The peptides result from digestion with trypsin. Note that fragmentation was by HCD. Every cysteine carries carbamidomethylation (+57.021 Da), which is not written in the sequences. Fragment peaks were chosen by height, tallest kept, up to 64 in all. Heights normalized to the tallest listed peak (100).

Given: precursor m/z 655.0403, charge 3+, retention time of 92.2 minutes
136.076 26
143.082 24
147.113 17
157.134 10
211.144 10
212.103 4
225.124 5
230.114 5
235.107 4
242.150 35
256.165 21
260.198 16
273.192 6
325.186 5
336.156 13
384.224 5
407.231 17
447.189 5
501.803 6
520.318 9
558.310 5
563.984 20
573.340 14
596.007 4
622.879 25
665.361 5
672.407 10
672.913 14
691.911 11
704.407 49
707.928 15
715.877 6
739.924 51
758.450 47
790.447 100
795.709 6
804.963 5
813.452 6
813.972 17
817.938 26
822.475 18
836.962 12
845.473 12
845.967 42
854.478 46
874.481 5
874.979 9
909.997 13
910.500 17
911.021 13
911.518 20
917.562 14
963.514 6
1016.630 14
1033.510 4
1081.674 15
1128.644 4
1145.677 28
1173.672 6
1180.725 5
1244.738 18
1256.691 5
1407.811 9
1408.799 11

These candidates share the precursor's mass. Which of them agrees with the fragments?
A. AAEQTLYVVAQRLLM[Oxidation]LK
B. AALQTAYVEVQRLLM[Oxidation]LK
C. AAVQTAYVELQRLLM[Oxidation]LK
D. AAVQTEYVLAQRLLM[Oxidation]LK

Answer: B, AALQTAYVEVQRLLM[Oxidation]LK. b and y ions that find a matching peak: 7 for A, 19 for B, 8 for C and 8 for D.

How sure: firm, 99%
Annotation: imm(Y) (136.076) | b2 (143.082) | y1 (147.113) | QT-H2O internal (212.103) | QT internal (230.114) | AY internal (235.107) | LQ internal (242.150) | b3 (256.165) | y2 (260.198) | TAY internal (336.156) | b4 (384.224) | y3 (407.231) | y4 (520.318) | y9(2+) (573.340) | y10(2+) (622.879) | y11-CH4SO(2+) (672.407) | y11-CH4SO(2+)+i (672.913) | y11(2+) (704.407) | y12-CH4SO(2+) (707.928) | y12(2+) (739.924) | y13-CH4SO(2+) (758.450) | y13(2+) (790.447) | y14-CH4SO(2+) (822.475) | y14-H2O(2+) (845.473) | y14-NH3(2+) (845.967) | y14(2+) (854.478) | y15(2+) (911.021) | y15(2+)+i (911.518) | y7 (917.562) | y8 (1016.630) | y9-CH4SO (1081.674) | y9-NH3 (1128.644) | y9 (1145.677) | y10 (1244.738) | y11 (1407.811)